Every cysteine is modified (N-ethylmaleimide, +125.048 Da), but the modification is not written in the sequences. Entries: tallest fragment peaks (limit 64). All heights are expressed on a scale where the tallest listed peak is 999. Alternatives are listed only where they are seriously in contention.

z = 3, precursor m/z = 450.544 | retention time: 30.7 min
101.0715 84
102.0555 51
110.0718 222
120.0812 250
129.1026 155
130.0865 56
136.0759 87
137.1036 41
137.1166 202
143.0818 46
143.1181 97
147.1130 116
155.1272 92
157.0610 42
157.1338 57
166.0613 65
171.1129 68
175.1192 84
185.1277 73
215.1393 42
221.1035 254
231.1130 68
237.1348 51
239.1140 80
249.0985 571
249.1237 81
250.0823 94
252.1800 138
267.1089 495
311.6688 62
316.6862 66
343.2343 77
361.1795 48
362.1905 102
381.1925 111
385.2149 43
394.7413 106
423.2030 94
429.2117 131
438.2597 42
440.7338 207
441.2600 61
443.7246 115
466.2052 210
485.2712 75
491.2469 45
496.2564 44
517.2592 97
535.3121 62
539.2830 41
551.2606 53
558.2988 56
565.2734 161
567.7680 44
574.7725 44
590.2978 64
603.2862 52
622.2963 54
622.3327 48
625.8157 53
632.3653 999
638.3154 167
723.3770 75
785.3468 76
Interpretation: HVDNVM[Oxidation]FENTK [almost certain]
PTMs: oxidation on M6 | Molecular formula: C57H88N16O20S | Theoretical neutral mass: 1348.6082 Da | Share of listed intensity explained: 22% | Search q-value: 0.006 | Observed mass: 1348.610 Da
Annotation: imm(E) (102.0555), imm(H) (110.0718), imm(F) (120.0812), y1-H2O (129.1026), y1-NH3 (130.0865), y1 (147.1130), b2 (237.1348), p-CH4SO^3+ (429.2117), b4 (466.2052), y4 (491.2469), b5 (565.2734), y5 (638.3154), y6 (785.3468)

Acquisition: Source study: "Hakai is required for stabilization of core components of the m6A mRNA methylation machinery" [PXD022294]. Sample origin: Drosophila melanogaster. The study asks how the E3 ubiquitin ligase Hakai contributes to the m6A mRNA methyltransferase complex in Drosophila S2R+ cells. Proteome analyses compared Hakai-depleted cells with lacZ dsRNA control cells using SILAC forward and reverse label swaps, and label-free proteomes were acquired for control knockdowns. Sample conditions: strain: S2R+; material: cells; silac mix: Hakai knockdown (heavy) vs lacZ control knockdown (light), forward. The digest was prepared with trypsin. Fragmentation by HCD; spectra measured on Q Exactive Plus.